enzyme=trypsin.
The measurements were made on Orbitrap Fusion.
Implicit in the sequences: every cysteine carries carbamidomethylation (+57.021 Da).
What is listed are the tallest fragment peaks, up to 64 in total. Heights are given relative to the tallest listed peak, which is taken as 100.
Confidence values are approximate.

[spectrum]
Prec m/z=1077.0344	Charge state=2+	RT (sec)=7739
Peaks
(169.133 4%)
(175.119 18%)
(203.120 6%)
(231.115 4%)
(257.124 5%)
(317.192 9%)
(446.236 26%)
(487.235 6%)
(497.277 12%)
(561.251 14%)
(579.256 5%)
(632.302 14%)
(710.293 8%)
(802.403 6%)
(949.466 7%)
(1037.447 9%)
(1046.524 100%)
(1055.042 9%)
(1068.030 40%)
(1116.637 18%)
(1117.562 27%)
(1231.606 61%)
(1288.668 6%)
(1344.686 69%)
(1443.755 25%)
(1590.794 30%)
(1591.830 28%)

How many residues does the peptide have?
Its length is 21 residues.

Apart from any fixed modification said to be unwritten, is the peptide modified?
No.

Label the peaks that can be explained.
* 1046.52 = y10
* 1344.69 = y13
* 1231.61 = y12
* 1068.03 = parent-18^2
* 1117.56 = y11
* 446.24 = y4
* 1443.76 = y14
* 175.12 = y1
* 632.30 = y6
* 317.19 = y3
* 710.29 = b7
* 949.47 = y9
* 802.40 = y8
* 203.12 = a2
* 231.12 = b2

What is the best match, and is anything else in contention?
MVGSGMFVINAPFGLADEAAR
Confidence: highly likely
Lower-ranked matches: n/a

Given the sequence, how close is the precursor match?
The deviation from the calculated m/z of 1077.0295 is +4.5 ppm.

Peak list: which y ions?
y1, y3, y4, y6, y8, y9, y10, y11, y12, y13 and y14.